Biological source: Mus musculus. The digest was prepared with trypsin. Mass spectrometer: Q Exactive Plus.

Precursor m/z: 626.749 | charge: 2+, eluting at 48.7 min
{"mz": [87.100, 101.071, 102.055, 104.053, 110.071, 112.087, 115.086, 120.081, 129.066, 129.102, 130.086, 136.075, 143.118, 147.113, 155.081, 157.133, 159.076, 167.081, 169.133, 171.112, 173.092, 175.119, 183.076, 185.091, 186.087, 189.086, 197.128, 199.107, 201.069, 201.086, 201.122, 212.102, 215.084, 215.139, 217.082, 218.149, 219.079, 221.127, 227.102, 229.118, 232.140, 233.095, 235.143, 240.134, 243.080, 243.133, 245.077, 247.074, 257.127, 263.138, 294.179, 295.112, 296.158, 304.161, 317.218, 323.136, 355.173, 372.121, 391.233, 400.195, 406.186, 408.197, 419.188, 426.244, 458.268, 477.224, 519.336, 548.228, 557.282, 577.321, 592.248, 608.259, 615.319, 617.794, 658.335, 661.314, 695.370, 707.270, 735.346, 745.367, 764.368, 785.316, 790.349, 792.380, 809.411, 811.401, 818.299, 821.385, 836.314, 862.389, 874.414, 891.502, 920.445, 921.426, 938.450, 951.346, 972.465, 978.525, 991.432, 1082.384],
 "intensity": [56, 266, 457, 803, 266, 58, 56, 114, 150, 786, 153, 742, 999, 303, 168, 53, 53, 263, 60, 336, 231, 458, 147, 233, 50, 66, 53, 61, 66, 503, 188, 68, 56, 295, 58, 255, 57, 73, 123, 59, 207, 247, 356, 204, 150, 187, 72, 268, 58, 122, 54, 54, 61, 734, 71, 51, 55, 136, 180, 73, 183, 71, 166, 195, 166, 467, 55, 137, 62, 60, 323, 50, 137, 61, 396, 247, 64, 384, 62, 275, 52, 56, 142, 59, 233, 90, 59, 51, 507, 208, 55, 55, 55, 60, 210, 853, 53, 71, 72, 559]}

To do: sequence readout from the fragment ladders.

For precursor m/z 626.749 and charge 2+: neutral mass 1251.483 Da.

From a start of water plus a proton (19.018), the y ions read from the C-terminal end:
y1 175.119: +156.101 = R
y2 232.140: +57.021 = G
y(n) 406.186: +174.046 = maybe S + S
y(n) 477.224: +71.038 = A
y(n) 592.248: +115.024 = D
y(n) 707.270: +115.022 = D
y(n) 836.314: +129.044 = E
y(n) 951.346: +115.032 = D
y(n) 1082.384: +131.038 = M
What remains between the final y ion and the whole peptide (MH+)? 170.11 = a mass that would fit A + V, or G + L/I

Result: [170.11 Da]MDEDDA[174.046 Da]GR, incomplete where a mass is shown.

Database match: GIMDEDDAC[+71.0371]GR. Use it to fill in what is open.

GI accounts for the 170.11 gap (calc. 170.106).
C[+71.0371] accounts for the 174.046 gap (calc. 174.046).
The peptide's calculated mass is 1251.486 Da.

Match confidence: high
Fragment annotation: y1+ (175.119) | y2+ (232.140) | y3+ (406.186) | y4+ (477.224) | y5+ (592.248) | y6+ (707.270) | y7+ (836.314) | y8+ (951.346) | y9+ (1082.384) | b2+ (171.112) | a2+ (143.118) | imm(E) (102.055) | imm(M) (104.053) | imm(R-NH3) (112.087)